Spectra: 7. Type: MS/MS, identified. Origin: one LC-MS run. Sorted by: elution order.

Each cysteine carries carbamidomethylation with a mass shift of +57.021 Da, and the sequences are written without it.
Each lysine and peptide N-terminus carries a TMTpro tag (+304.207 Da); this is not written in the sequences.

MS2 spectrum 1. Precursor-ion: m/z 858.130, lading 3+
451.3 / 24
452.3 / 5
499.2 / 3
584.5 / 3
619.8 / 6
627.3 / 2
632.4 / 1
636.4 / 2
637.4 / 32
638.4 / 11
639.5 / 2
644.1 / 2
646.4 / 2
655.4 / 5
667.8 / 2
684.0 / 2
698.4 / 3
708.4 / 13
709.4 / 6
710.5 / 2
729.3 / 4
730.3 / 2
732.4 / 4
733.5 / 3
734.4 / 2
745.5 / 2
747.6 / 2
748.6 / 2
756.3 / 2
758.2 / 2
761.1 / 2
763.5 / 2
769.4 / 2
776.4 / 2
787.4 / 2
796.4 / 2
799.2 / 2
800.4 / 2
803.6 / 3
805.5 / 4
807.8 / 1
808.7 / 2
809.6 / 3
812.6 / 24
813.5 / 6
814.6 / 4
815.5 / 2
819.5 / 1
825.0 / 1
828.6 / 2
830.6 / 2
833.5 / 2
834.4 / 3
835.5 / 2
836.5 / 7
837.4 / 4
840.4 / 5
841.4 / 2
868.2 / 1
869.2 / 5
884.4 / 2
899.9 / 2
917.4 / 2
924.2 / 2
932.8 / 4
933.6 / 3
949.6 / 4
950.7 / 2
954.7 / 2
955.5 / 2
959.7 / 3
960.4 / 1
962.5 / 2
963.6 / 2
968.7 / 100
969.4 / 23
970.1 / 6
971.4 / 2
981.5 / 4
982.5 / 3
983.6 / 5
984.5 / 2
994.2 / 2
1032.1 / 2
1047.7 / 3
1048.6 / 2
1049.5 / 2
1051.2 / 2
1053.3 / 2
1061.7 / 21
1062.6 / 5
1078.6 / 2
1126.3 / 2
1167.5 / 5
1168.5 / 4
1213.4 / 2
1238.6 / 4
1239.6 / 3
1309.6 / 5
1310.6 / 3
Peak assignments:
- 451.3: y1
- 637.4: y2
- 708.4: y3
- 836.5: y4
- 949.6: y5
- 1078.6: y6
- 981.5: b6
- 1167.5: b7
- 1238.6: b8
- 619.8: b8^2
- 1309.6: b9
- 812.6: b12^2
- 968.7: b15^2
- 1061.7: b16^2
- 452.3: y1 M+1
- 638.4: y2 M+1
- 709.4: y3 M+1
- 837.4: y4 M+1
- 950.7: y5 M+1
- 1168.5: b7 M+1
- 1239.6: b8 M+1
- 1310.6: b9 M+1
Putative peptide: TM(+15.99)LDSLWAAGQELQAWK (0.99)

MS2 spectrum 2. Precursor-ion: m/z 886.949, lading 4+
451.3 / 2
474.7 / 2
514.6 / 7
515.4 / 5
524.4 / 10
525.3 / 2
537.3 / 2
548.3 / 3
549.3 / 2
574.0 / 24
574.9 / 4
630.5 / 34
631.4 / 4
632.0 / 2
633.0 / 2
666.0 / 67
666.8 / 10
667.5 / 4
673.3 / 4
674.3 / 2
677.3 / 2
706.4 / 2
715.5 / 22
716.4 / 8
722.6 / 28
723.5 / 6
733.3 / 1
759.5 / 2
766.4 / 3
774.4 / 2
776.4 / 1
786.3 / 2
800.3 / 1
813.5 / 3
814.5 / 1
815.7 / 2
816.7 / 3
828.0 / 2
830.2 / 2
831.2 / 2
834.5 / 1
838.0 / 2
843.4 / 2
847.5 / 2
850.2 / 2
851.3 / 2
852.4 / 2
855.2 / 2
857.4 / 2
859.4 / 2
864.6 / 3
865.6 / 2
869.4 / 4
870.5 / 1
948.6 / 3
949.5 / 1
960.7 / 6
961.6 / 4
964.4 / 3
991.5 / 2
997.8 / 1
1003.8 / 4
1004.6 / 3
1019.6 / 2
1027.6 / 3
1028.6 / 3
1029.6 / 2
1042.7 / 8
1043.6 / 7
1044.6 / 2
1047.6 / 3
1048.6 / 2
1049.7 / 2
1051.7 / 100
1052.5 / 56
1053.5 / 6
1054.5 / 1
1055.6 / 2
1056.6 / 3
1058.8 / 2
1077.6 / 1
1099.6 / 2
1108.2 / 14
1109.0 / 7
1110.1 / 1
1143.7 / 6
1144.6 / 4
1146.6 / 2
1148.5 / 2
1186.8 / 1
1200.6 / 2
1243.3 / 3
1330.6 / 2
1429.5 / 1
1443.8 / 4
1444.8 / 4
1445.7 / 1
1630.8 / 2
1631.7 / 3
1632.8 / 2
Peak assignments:
- 537.3: y4
- 851.3: y7
- 715.5: y12^2
- 813.5: y14^2
- 1051.7: y18^2
- 1108.2: y19^2
- 1143.7: y20^2
- 948.6: b5
- 1047.6: b6
- 524.4: b6^2
- 574.0: b7^2
- 630.5: b8^2
- 666.0: b9^2
- 1443.8: b10
- 722.6: b10^2
- 960.7: b14^2
- 1058.8: b16^2
- 1042.7: y18-18^2
- 949.5: b5 M+1
- 1048.6: b6 M+1
- 1444.8: b10 M+1
Putative peptide: WIDTQVVLALPYDTPVPGYM(+15.99)NNTVNTM(+15.99)R (0.90)

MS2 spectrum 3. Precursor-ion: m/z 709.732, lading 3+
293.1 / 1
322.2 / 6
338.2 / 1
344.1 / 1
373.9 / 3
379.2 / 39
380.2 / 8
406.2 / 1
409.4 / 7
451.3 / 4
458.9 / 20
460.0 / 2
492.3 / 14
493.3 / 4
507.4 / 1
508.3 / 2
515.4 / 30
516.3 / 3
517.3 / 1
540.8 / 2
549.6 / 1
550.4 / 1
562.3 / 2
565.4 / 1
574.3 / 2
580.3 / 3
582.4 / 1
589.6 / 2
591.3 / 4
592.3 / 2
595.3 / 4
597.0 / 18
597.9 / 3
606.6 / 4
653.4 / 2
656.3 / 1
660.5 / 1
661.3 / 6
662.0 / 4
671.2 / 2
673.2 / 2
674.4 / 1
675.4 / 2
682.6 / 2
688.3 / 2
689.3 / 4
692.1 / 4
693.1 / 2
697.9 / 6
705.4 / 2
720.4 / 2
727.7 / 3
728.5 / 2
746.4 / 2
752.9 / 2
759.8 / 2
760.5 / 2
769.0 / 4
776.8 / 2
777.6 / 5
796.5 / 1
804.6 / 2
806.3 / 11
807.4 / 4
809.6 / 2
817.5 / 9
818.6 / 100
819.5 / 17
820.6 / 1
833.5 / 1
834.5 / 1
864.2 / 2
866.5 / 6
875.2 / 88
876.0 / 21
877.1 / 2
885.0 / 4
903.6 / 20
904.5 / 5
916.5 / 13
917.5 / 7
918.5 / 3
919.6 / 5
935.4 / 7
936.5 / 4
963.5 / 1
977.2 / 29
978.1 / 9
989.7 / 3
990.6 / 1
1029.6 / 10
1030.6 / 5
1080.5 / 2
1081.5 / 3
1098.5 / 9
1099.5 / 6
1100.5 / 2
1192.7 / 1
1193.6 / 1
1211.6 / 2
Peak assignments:
- 322.2: y2
- 379.2: y3
- 492.3: y4
- 591.3: y5
- 806.3: y7
- 935.4: y8
- 1098.5: y9
- 1211.6: y10
- 675.4: b3
- 746.4: b4
- 817.5: b5
- 916.5: b6
- 458.9: b6^2
- 1029.6: b7
- 515.4: b7^2
- 597.0: b8^2
- 661.3: b9^2
- 769.0: b11^2
- 818.6: b12^2
- 875.2: b13^2
- 903.6: b14^2
- 977.2: b15^2
- 688.3: y6-17
- 1080.5: y9-18
- 1081.5: y9-17
- 380.2: y3 M+1
- 493.3: y4 M+1
- 592.3: y5 M+1
- 807.4: y7 M+1
- 917.5: b6 M+1
- 936.5: y8 M+1
- 1030.6: b7 M+1
- 1099.5: y9 M+1
Putative peptide: QELAAVIYETNVLGFR (0.99)

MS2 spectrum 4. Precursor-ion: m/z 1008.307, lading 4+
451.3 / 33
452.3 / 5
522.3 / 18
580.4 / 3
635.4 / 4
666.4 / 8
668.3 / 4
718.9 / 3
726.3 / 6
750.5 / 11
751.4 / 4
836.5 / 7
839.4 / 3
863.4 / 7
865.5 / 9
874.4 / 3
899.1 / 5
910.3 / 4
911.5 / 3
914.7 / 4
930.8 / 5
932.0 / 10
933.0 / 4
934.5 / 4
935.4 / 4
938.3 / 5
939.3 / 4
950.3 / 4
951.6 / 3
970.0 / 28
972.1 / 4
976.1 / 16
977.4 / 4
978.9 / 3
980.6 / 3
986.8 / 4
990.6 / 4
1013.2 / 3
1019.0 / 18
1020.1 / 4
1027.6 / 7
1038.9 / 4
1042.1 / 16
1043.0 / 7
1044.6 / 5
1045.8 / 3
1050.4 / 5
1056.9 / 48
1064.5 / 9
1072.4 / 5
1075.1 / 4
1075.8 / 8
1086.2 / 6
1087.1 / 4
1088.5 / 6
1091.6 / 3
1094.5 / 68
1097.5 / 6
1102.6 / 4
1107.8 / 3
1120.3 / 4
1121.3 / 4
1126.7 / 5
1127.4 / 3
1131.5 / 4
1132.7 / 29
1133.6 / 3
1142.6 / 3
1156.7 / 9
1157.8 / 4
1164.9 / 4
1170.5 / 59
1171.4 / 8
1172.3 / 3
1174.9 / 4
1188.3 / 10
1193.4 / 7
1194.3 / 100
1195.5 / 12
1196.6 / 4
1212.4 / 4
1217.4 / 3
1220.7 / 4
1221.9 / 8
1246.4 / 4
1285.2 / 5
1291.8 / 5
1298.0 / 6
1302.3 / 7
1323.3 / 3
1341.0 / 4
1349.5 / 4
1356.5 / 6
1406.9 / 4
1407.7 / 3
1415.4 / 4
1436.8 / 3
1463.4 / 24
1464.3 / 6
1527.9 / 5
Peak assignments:
- 451.3: y1
- 522.3: y2
- 635.4: y3
- 750.5: y4
- 863.4: y5
- 1042.1: y13^2
- 1436.8: b11
- 1463.4: b22^2
- 865.5: b14-18^2 or y18^3
- 452.3: y1 M+1
- 751.4: y4 M+1
Putative peptide: APYFSGSSTFSPTILSSDKETIEIIDLAK (0.99)

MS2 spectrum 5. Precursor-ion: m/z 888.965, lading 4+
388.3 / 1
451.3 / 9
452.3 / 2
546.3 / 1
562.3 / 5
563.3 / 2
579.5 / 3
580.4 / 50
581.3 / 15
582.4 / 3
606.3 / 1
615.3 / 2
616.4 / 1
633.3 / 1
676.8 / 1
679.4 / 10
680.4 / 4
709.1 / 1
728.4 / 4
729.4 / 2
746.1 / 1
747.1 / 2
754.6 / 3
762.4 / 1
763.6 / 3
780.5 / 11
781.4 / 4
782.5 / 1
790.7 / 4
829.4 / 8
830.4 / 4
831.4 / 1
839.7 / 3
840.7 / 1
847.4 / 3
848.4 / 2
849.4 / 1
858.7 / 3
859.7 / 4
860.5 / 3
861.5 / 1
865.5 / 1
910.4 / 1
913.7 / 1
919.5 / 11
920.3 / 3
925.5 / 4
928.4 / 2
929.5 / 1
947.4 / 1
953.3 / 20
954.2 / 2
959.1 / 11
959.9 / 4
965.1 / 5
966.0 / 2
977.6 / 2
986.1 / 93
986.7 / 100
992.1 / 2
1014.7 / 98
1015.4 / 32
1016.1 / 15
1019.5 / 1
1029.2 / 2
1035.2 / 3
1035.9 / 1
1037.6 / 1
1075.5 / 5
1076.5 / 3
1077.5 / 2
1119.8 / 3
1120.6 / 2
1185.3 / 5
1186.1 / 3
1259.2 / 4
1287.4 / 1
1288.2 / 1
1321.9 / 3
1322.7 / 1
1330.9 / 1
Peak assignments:
- 451.3: y1
- 580.4: y2
- 679.4: y3
- 780.5: y4
- 965.1: b14^2
- 1014.7: b15^2
- 1119.8: b17^2
- 1185.3: b18^2
- 562.3: y2-18
- 452.3: y1 M+1
- 563.3: y2-18 M+1
- 581.3: y2 M+1
- 680.4: y3 M+1
- 781.4: y4 M+1
Putative peptide: DISILQCHGDCDPLVPLMFGSLTVEK (0.99)

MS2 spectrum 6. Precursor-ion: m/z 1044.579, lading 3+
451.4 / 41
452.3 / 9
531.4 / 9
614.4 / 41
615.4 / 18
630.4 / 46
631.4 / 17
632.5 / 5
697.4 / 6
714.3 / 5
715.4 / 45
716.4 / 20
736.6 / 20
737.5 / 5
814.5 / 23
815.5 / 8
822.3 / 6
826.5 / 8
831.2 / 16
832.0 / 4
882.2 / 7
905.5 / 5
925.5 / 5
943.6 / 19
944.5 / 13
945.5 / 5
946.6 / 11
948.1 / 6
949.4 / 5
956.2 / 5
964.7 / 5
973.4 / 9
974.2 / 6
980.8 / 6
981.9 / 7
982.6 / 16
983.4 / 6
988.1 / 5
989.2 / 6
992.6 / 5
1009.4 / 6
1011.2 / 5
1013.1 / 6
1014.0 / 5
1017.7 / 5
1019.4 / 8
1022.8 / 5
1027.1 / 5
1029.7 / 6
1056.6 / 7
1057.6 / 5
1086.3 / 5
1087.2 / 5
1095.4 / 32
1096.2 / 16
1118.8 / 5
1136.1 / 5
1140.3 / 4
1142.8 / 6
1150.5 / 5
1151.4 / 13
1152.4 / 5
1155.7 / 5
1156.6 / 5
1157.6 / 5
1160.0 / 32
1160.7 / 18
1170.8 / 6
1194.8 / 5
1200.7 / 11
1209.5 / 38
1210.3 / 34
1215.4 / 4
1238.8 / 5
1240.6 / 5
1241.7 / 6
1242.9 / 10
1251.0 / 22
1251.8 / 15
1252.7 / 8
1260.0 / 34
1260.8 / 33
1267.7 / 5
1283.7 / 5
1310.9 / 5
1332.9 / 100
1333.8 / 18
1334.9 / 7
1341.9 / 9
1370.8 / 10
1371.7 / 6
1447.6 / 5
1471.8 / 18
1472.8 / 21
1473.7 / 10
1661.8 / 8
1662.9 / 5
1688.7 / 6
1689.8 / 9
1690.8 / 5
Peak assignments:
- 451.4: y1
- 614.4: y2
- 715.4: y3
- 814.5: y4
- 943.6: y5
- 1056.6: y6
- 831.2: y11^2
- 989.2: y14^2
- 531.4: b2
- 630.4: b3
- 1155.7: b8
- 1370.8: b10
- 1471.8: b11
- 736.6: b11^2
- 946.6: b14^2
- 1095.4: b17^2
- 1160.0: b18^2
- 1209.5: b19^2
- 1260.0: b20^2
- 697.4: y3-18
- 925.5: y5-18
- 1242.9: y19-18^2
- 1238.8: b9-18
- 452.3: y1 M+1
- 615.4: y2 M+1
- 631.4: b3 M+1
- 716.4: y3 M+1
- 815.5: y4 M+1
- 944.5: y5 M+1
- 1057.6: y6 M+1
- 1371.7: b10 M+1
Putative peptide: LLVPVDVDTNTPCYALLEVTYK (0.99)

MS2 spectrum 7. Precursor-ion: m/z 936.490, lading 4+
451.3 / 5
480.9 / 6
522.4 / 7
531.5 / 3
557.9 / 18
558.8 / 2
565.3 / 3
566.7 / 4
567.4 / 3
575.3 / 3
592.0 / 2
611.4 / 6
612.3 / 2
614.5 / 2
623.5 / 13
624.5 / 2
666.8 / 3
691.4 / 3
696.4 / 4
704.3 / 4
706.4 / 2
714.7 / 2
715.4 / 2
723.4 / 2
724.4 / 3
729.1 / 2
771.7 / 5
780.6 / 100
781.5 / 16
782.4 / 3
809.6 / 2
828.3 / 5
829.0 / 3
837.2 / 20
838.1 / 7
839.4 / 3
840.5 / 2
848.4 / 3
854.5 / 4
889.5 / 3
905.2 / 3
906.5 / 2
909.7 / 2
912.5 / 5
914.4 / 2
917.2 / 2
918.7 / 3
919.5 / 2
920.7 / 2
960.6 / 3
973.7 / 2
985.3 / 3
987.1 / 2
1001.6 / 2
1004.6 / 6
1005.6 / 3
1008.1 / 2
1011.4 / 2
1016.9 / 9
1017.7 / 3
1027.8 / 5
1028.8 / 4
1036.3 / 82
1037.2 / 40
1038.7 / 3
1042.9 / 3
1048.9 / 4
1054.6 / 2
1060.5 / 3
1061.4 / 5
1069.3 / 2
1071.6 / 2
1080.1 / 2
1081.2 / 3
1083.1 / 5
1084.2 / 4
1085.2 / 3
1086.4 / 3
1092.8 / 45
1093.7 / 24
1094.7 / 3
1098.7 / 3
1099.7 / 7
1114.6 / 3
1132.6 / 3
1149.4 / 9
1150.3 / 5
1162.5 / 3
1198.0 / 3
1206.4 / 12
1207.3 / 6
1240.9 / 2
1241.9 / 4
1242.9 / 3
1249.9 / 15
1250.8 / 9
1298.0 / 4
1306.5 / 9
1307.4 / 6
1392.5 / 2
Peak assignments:
- 451.3: y1
- 565.3: y2
- 696.4: y3
- 809.6: y4
- 1038.7: y6
- 1036.3: y14^2
- 1092.8: y15^2
- 1149.4: y16^2
- 1206.4: y17^2
- 1249.9: y18^2
- 1306.5: y19^2
- 575.3: b3
- 704.3: b4
- 889.5: b6
- 960.6: b7
- 1132.6: b9
- 623.5: b10^2
- 780.6: b13^2
- 837.2: b14^2
Putative peptide: AQAEANATAISNLLPFMEYEVHTQLMNK (0.99)

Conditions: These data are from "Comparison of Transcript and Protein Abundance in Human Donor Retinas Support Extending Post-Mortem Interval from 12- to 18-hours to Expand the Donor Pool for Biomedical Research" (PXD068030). The material is from Homo sapiens. Recorded for this sample: material: retina (macular punch inferior to fovea); mixed in multiplex: post-mortem interval 12 h and 18 h, 7 donors; fraction: high pH fraction 31% acetonitrile. Digestion of the proteins employed trypsin. The mass spectrometer used was Orbitrap Eclipse, with CID as the fragmentation method. MS2 resolution: low (0.5 m/z tolerance).